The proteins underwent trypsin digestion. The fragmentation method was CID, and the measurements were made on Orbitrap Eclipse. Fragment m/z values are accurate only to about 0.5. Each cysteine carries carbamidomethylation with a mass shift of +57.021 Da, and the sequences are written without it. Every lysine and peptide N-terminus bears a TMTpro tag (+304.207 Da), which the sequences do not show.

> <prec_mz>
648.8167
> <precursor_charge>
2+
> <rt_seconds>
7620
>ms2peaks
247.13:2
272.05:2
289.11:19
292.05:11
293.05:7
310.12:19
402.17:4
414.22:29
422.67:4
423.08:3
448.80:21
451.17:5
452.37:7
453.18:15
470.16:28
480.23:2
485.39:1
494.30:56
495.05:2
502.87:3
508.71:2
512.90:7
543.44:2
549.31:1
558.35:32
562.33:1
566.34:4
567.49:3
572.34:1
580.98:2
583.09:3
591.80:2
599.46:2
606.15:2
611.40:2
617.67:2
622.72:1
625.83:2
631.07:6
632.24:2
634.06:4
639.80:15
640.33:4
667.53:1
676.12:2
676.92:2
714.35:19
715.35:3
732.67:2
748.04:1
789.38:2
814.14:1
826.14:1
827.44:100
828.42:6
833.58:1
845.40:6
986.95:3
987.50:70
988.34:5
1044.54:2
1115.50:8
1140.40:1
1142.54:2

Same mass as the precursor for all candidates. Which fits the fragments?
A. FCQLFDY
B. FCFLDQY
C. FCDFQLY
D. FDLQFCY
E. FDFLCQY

Answer E: FDFLCQY.

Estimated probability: 99%
Peak assignments:
292.05  y2-H2O
310.12  y2
452.37  b1
453.18  y3-NH3
470.16  y3
639.80  precursor-H2O²⁺
714.35  b3
715.35  b3 iso1
827.44  b4
828.42  b4 iso1
845.40  y6
987.50  b5
988.34  b5 iso1
1115.50  b6